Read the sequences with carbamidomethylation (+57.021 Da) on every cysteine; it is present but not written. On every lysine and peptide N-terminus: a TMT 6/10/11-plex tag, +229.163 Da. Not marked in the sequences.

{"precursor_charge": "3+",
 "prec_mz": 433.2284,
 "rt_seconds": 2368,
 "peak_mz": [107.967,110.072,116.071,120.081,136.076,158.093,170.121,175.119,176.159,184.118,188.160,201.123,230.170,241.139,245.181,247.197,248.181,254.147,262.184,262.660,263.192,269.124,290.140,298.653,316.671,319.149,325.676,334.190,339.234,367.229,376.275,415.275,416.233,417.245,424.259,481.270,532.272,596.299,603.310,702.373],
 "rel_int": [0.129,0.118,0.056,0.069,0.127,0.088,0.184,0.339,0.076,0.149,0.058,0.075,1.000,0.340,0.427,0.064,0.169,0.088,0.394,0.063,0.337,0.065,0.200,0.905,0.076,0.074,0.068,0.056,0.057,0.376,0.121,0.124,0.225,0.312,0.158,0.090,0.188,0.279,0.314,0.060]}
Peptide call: HNDVADLER
Confidence in the match: 99%
Close rivals: none found
PTMs: only the fixed ones; Theoretical neutral mass: 1296.6625 Da; Precursor mass error: +0.7 ppm; Matched intensity: 59%; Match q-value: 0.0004; Protein match: Serine palmitoyltransferase 1 (Sptlc1, O35704); Protein positions: 211-219; Protein's organism: Mus musculus; Measured neutral mass: 1296.663 Da; Order taken from the database: L7-E8
Annotation: 230.17 -> intact tag, 298.65 -> b3²⁺, 367.23 -> b1, 241.14 -> b2²⁺, 175.12 -> y1, 603.31 -> y5, 417.25 -> y3, 596.30 -> b3, 290.14 -> b3-NH3²⁺, 532.27 -> y4, 184.12 -> b1²⁺, 110.07 -> immonium H, 481.27 -> b2, 158.09 -> y1-NH3, 702.37 -> y6, 339.23 -> a1

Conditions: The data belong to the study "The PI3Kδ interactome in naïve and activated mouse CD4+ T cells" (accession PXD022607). The sample was prepared from Mus musculus. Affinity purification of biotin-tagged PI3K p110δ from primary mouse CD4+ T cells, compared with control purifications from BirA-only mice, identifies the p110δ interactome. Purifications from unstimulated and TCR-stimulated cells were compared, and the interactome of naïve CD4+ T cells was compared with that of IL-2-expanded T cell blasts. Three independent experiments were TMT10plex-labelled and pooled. Sample conditions: material: CD4+ T cell blasts; extract: streptavidin affinity purification; mixed: p110δ-AviTag vs control pull-down, unstimulated vs TCR-stimulated. The protease used was trypsin. Setup: Q Exactive Plus, HCD.